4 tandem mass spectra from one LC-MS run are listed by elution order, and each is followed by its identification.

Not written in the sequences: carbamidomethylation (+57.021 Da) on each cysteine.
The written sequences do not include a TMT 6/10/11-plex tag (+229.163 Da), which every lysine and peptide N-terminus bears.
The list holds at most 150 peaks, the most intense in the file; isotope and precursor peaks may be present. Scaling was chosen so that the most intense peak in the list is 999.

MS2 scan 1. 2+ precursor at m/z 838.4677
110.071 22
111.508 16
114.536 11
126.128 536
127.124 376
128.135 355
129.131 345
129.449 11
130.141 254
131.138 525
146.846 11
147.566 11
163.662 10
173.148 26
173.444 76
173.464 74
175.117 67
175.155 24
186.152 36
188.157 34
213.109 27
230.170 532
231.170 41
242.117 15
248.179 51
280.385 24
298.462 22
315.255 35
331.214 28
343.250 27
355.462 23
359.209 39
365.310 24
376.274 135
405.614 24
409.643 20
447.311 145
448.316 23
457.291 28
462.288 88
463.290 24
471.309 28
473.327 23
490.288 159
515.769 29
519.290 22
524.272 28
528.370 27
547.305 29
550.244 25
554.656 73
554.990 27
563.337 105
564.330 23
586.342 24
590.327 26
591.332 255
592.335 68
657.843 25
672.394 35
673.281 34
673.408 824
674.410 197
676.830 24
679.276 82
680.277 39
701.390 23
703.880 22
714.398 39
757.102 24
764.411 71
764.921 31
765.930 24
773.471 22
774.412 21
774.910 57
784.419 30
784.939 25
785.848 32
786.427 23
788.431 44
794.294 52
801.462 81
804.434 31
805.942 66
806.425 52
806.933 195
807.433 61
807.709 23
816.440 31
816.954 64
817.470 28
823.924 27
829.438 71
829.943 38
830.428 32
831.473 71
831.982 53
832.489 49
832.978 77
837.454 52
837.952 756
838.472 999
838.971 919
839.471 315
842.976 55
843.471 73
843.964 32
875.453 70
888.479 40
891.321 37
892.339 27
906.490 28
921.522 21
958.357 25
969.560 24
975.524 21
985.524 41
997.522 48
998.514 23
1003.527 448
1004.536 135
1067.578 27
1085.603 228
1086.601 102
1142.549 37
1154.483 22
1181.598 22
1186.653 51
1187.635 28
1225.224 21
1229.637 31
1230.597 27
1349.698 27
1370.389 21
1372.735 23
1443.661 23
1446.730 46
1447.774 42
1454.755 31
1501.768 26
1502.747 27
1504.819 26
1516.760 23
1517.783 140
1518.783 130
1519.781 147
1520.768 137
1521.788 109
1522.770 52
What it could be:
1) PYTPISDPEAK (99%)
Precursor mass error: -1.5 ppm | Matched intensity: 62% | Protein match: NADH-cytochrome b5 reductase-like protein (CBR2, P83291) | Protein's organism: Arabidopsis thaliana | Measured neutral mass: 1674.921 Da
Fragment annotation:
reporter ion 126.13
reporter ion 127.12
reporter ion 128.14
reporter ion 129.13
reporter ion 130.14
reporter ion 131.14
tag ion 230.17
tag ion isotope 231.17
y1 376.27
y2 447.31
y2 isotope 448.32
a2 462.29
a2 isotope 463.29
b2 490.29
a3 563.34
b3 591.33
b3 isotope 592.34
y4 673.41
y4 isotope 674.41
a5 773.47
y5 788.43
b5 801.46
p(2+) 838.47
p(2+) isotope 838.97
p(2+) 2nd isotope 839.47
y6 875.45
b7-H2O 985.52
b7 1003.53
b7 isotope 1004.54
y8-H2O 1067.58
y8 1085.60
y8 isotope 1086.60
y9 1186.65
b9 1229.64
y10 1349.70

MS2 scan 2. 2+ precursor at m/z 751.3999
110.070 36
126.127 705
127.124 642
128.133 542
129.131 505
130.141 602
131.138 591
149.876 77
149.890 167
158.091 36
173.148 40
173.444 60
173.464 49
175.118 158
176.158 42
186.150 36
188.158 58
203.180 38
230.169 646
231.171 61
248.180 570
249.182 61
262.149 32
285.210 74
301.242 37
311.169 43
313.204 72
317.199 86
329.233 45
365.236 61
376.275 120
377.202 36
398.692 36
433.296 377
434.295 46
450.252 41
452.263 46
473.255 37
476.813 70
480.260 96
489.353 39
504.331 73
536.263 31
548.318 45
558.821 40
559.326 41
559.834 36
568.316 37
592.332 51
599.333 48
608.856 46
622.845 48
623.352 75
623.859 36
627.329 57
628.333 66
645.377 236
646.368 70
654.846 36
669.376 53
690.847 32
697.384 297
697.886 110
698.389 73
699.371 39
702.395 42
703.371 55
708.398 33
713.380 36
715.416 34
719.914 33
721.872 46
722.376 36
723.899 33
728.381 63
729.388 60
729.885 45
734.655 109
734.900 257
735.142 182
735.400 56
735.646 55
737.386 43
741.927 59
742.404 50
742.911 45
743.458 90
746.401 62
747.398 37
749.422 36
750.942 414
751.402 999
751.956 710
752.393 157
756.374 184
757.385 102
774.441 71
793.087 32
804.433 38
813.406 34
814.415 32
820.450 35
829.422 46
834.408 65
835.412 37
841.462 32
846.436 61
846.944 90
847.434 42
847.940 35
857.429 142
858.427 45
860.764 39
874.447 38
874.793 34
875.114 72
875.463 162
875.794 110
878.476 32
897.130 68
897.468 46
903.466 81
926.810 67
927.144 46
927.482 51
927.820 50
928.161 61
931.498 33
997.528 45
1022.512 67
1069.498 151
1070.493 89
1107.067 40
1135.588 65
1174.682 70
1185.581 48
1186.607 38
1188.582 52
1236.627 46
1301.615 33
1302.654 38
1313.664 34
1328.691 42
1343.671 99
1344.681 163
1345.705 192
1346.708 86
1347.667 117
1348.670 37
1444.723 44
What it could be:
1) SYFETPN[Deamidated]GK (99%)
Precursor mass error: -0.9 ppm | Matched intensity: 46% | Measured neutral mass: 1500.785 Da
Fragment annotation:
reporter ion 126.13
reporter ion 127.12
reporter ion 128.13
reporter ion 129.13
reporter ion 130.14
reporter ion 131.14
tag ion 230.17
tag ion isotope 231.17
b1 317.20
y1 376.28
y2 433.30
a2 452.26
b2 480.26
y3 548.32
a3 599.33
b3 627.33
y4 645.38
a4 728.38
a4 isotope 729.39
p-H2O(2+) 742.40
p-H2O(2+) isotope 742.91
p(2+) 751.40
b4 756.37
a5 829.42
b5 857.43
b5 isotope 858.43
y6 875.46
y7 1022.51
b7 1069.50
b7 isotope 1070.49
y8 1185.58

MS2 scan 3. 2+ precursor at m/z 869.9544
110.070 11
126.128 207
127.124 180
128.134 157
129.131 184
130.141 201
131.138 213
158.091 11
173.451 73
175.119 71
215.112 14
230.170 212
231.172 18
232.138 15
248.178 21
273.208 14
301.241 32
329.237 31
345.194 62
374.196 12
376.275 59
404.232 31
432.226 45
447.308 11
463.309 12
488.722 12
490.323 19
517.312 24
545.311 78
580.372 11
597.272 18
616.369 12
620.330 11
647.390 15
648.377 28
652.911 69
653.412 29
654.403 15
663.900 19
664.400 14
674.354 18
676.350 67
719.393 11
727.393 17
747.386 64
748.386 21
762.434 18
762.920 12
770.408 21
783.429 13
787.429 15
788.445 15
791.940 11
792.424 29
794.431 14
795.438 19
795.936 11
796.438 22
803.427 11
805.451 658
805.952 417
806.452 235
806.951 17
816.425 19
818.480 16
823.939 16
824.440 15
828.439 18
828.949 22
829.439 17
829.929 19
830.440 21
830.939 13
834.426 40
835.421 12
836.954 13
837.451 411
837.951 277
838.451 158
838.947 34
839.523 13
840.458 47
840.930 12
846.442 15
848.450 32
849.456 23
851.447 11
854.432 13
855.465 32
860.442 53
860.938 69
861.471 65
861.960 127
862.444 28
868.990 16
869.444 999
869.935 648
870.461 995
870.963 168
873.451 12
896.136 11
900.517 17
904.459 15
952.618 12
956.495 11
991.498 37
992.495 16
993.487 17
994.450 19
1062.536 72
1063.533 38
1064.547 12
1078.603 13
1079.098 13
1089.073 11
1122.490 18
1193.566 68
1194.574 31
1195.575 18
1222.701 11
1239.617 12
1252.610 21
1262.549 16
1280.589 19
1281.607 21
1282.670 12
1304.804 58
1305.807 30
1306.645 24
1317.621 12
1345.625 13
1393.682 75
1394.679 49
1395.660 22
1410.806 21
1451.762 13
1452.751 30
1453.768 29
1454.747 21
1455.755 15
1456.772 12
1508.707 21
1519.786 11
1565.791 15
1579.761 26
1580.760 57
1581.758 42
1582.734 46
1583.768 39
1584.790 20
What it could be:
1) DSLMASCQASLIGR selected as M+1 (90%)
Matched intensity: 37% | Protein match: (thale cress) hypothetical protein (At5g41050, A0A178UR30) | Protein's organism: Arabidopsis thaliana | Measured neutral mass: 1737.894 Da (M+1 peak)
Fragment annotation:
reporter ion 126.13
reporter ion 127.12
reporter ion 128.13
reporter ion 129.13
reporter ion 130.14
reporter ion 131.14
y1-NH3 158.09
y1 175.12
y2-NH3 215.11
tag ion 230.17
tag ion isotope 231.17
y2 232.14
b1 345.19
a2 404.23
b2 432.23
a3 517.31
b3 545.31
y6 616.37
b4 676.35
a5 719.39
y7-NH3 727.39
b5 747.39
b5 isotope 748.39
b6-H2O 816.43
b6 834.43
p-H2O(2+) 860.44
p-NH3(2+) 860.94
p(2+) 869.44
y8 904.46
y9 991.50
y9 isotope 992.50
b7 994.45
y10 1062.54
y10 isotope 1063.53
b8 1122.49
b9 1193.57
b9 isotope 1194.57
b9 2nd isotope 1195.58
b10-H2O 1262.55
b10 1280.59
y12 1306.65
b11 1393.68
b11 isotope 1394.68

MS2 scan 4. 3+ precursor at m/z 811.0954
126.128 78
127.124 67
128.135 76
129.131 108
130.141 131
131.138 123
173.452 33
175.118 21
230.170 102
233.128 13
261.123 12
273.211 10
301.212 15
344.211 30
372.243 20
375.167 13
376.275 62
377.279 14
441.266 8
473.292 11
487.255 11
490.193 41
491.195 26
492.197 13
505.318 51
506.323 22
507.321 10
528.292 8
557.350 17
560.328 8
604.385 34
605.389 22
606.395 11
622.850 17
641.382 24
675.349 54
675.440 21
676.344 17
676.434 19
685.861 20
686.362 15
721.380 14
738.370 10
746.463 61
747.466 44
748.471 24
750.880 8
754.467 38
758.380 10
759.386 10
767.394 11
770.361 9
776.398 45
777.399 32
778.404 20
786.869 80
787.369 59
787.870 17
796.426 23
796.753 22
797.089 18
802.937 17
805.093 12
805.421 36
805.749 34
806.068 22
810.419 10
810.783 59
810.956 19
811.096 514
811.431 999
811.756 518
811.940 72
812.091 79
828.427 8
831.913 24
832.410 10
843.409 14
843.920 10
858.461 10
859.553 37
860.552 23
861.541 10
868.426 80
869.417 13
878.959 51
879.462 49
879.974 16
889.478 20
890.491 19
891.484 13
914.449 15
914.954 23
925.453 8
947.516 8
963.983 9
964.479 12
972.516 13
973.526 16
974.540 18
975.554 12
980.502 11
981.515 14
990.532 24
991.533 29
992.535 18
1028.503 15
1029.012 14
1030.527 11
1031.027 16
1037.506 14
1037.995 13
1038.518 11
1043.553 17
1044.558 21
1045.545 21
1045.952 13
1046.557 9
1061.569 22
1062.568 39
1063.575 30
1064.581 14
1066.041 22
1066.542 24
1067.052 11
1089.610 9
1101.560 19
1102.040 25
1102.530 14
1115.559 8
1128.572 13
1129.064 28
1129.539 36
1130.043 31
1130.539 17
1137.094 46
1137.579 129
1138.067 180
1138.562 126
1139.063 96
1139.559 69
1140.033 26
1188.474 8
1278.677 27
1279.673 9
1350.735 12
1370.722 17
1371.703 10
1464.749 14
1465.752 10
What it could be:
1) AATSDTLTAPYNDIAAVEK and a sodium ion in place of a proton (+21.982 Da), position not fixed by the fragments (90%)
Measured neutral mass: 2430.264 Da
Fragment annotation:
reporter ion 126.13
reporter ion 127.12
reporter ion 128.14
reporter ion 129.13
reporter ion 130.14
reporter ion 131.14
tag ion 230.17
a1 273.21
b1 301.21
b2 372.24
internal-PYN 375.17
y1 376.28
y1 isotope 377.28
b3 473.29
y2 505.32
y2 isotope 506.32
y2 2nd isotope 507.32
b4 560.33
y3 604.39
y3 isotope 605.39
y3 2nd isotope 606.40
b5 675.35
y10(2+) 685.86
y10(2+) isotope 686.36
y11(2+) 721.38
y5 746.46
y5 isotope 747.47
y5 2nd isotope 748.47
b6-H2O 758.38
b6-H2O isotope 759.39
b6 776.40
b6 isotope 777.40
b6 2nd isotope 778.40
p-H2O(3+) 805.09
p-NH3(3+) 805.42
p-NH3(3+) isotope 805.75
p(3+) 811.10
p(3+) isotope 811.43
y6 859.55
y6 isotope 860.55
y14(2+) 878.96
y14(2+) isotope 879.46
b7 889.48
b8-H2O 972.52
b8-H2O isotope 973.53
b8 990.53
b8 isotope 991.53
b8 2nd isotope 992.54
y17(2+) 1030.53
y17(2+) isotope 1031.03
b9-H2O 1043.55
b9-H2O isotope 1044.56
b9 1061.57
y18(2+) 1066.04
y18(2+) isotope 1066.54
y18(2+) 2nd isotope 1067.05
y10 1370.72

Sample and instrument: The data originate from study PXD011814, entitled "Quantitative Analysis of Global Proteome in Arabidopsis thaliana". This one is from Arabidopsis thaliana. Quantitative proteomics of Arabidopsis thaliana seedlings comparing the gr1 mutant with wild type. Samples were TMT 6-plex labelled, pooled and fractionated by high pH reverse-phase HPLC, so each run is one fraction of the mixed sample. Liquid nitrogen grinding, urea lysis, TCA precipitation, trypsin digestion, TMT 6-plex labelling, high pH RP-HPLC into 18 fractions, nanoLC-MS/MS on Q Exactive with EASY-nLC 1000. Sample details: material: seedling. Digest: trypsin. MS/MS on Q Exactive, fragmentation by HCD.